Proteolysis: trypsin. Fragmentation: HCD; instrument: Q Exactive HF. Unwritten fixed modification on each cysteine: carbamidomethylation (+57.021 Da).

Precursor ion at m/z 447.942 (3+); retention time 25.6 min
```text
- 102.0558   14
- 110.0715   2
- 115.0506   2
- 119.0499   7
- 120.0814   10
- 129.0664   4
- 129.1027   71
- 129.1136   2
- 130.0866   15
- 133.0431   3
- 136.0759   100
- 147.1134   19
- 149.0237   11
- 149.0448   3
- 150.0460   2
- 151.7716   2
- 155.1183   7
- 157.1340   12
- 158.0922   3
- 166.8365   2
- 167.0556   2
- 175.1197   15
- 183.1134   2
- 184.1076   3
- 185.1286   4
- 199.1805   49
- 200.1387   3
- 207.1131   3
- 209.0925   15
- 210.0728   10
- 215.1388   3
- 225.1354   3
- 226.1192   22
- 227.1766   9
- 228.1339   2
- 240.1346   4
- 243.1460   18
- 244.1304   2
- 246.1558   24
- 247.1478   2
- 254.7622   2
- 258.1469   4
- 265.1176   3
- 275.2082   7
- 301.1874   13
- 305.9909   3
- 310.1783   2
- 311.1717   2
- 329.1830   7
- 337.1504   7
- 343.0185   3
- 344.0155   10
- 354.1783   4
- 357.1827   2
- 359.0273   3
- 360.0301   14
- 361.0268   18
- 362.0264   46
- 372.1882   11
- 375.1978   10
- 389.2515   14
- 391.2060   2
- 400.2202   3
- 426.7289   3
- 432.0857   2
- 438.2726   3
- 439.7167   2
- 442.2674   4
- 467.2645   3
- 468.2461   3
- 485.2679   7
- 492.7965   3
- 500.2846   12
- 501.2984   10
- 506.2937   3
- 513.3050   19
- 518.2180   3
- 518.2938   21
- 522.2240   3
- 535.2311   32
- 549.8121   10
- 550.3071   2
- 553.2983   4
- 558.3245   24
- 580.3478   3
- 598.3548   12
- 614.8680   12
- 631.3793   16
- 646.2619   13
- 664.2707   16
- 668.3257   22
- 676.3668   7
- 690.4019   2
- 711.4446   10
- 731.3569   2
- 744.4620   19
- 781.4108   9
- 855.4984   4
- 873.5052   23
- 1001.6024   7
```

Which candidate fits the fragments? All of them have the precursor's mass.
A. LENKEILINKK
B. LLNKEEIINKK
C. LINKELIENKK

C.

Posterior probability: 99%
Annotated peaks:
m/z 102.0558: E immonium
m/z 129.1027: y1-18
m/z 130.0866: y1-17
m/z 147.1134: y1
m/z 199.1805: a2
m/z 227.1766: b2
m/z 275.2082: y2
m/z 354.1783: int. NKE-18
m/z 372.1882: int. NKE
m/z 389.2515: y3
m/z 442.2674: parent-17^3
m/z 500.2846: y4-18
m/z 518.2938: y4
m/z 549.8121: y9-17^2
m/z 558.3245: y9^2
m/z 580.3478: b5-18
m/z 598.3548: b5
m/z 614.8680: y10^2
m/z 631.3793: y5
m/z 711.4446: b6
m/z 744.4620: y6
m/z 855.4984: y7-18
m/z 873.5052: y7
m/z 1001.6024: y8